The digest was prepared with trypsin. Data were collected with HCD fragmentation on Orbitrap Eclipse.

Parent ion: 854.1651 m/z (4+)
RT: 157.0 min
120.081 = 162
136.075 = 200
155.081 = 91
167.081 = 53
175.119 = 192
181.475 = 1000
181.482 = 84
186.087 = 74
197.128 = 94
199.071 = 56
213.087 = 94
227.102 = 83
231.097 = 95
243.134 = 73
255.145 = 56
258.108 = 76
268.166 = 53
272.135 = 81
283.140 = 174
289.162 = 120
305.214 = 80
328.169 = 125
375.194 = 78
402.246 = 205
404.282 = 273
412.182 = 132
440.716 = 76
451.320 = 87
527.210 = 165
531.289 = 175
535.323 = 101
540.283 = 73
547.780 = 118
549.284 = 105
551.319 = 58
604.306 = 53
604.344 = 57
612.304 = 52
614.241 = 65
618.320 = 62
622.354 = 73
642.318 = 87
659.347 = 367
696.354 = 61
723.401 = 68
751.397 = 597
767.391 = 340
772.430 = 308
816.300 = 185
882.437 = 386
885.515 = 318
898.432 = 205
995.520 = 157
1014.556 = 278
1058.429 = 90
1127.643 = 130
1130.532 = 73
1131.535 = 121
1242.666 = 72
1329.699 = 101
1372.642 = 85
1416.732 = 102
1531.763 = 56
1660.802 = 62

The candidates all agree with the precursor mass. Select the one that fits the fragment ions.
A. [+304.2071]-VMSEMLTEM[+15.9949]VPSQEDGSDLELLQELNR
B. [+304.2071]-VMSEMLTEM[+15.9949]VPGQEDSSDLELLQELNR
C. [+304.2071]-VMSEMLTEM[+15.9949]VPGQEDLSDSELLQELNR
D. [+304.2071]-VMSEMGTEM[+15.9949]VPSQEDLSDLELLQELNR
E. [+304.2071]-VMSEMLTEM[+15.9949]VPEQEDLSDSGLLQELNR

Result: B, [+304.2071]-VMSEMLTEM[+15.9949]VPGQEDSSDLELLQELNR. Ion types: b and y; matched: 18 for A, 21 for B, 18 for C, 16 for D and 14 for E.

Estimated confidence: 0.98
Annotation: 155.081 is int. PG, 175.119 is y_1, 186.087 is int. GQ, 197.128 is int. VP, 213.087 is int. TE-H2O, 231.097 is int. TE, 243.134 is int. LE, 258.108 is int. QE, 272.135 is y_2-NH3, 283.140 is int. PGQ, 289.162 is y_2, 305.214 is whole tag, 402.246 is y_3, 404.282 is b_1, 412.182 is int. PGQE, 527.210 is int. PGQED, 531.289 is y_4, 535.323 is b_2, 604.344 is b_3-H2O, 614.241 is int. PGQEDS, 622.354 is b_3, 642.318 is y_5-NH3, 659.347 is y_5, 723.401 is a_4, 751.397 is b_4, 772.430 is y_6, 882.437 is b_5, 885.515 is y_7, 995.520 is b_6, 1014.556 is y_8, 1127.643 is y_9, 1242.666 is y_10, 1329.699 is y_11, 1372.642 is b_9, 1416.732 is y_12, 1531.763 is y_13, 1660.802 is y_14